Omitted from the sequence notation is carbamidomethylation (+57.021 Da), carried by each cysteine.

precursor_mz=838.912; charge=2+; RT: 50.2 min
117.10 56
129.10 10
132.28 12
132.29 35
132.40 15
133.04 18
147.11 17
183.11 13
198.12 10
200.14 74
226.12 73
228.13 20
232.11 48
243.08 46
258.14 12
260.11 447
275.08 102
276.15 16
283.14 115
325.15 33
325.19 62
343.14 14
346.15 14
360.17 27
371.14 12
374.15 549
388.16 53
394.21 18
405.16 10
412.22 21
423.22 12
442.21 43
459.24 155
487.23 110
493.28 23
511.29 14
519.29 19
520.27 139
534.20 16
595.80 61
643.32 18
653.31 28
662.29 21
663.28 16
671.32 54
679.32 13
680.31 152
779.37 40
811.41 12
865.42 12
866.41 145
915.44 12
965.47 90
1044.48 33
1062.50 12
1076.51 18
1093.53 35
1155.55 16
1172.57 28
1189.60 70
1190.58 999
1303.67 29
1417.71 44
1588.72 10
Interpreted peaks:
y(1) +K	147.11
y(2) +Q(deam)	276.15
y(3) +F	423.22
y(4) +P	520.27
y(5) +C	680.31
y(6) +V	779.37
y(7) +S	866.41
y(8) +V	965.47
y(9) +Q	1093.53
y(10) +P	1190.58
y(10)^2	595.80
y(11) +I	1303.67
y(12) +N	1417.71
b(2) +VC	260.11
b(3) +N	374.15
b(4) +I	487.23
b(7) +PQV	811.41
y(1)-H2O	129.10
y(2)-H2O	258.14
y(5)-NH3	663.28
y(9)-NH3	1076.51
y(10)-H2O	1172.57
a(2)	232.11
a(3)	346.15
a(4)	459.24
PQ-CO internal	198.12
NI-CO internal	200.14
PQ internal	226.12
NI internal	228.13
CN internal	275.08
NIP internal	325.19
CNI internal	388.16
CPF internal	405.16
PQVS internal	412.22
PQVSV internal	511.29
CPFQ(deam) internal	534.20
PQVSVC internal	671.32
immonium C(cam)	133.04
Interpretation: VCNIPQVSVCPFQ(deam)K (99%)
Modifications: deamidation on Q13
Molecular formula: C73H117N19O22S2
Calculated mass: 1675.8062 Da
Explained intensity: 84%
Order taken from the database: V1-C2

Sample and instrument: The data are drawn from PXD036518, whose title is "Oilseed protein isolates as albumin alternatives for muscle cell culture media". Sample conditions: organism: Brassica napus; material: rapeseed protein isolate; extract: alkaline extraction, acid precipitation, soluble at pH 7.2, ultrafiltration 3 kDa. The protease used was trypsin. Fragmentation: HCD; instrument: Orbitrap Exploris 480.